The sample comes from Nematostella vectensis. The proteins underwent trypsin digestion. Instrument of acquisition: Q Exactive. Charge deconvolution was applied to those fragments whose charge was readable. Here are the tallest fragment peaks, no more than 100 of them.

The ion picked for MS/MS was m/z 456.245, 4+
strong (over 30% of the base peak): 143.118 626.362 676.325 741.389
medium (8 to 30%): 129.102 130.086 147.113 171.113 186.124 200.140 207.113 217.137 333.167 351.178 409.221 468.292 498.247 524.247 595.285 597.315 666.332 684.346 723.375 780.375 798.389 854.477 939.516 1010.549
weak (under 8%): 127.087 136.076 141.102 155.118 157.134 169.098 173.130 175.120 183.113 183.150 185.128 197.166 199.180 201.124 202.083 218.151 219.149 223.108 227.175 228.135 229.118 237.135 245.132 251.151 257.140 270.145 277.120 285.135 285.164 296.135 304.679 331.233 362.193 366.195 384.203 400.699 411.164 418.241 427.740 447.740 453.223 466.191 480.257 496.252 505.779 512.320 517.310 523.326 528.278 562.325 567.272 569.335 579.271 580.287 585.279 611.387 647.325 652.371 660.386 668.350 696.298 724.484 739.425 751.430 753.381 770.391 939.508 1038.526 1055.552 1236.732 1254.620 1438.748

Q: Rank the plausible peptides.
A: GLNVHFVSNIDGTHLAK (prob. 99%)

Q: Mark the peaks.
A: 147.113 = y1, 218.151 = y2, 331.233 = y3, 468.292 = y4, 569.335 = y5, 626.362 = y6, 741.389 = y7, 854.477 = y8, 427.740 = y8²⁺, 1055.552 = y10, 528.278 = y10²⁺, 1438.748 = y13, 480.257 = y13³⁺, 171.113 = b2, 668.350 = b6, 129.102 = y1-H2O, 130.086 = y1-NH3, 200.140 = y2-H2O, 201.124 = y2-NH3, 304.679 = y6-H2O²⁺, 723.375 = y7-H2O, 362.193 = y7-H2O²⁺, 1038.526 = y10-NH3, 143.118 = a2, 157.134 = internal-LA-CO, 185.128 = internal-LA, 202.083 = internal-SN, 228.135 = internal-LN, 229.118 = internal-ID, 237.135 = internal-VH, 251.151 = internal-HL, 257.140 = internal-HF-CO, 285.135 = internal-HF, 296.135 = internal-GTH, 351.178 = internal-NVH, 384.203 = internal-VHF, 409.221 = internal-GTHL, 411.164 = internal-DGTH, 498.247 = internal-NVHF

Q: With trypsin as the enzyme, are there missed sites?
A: None present.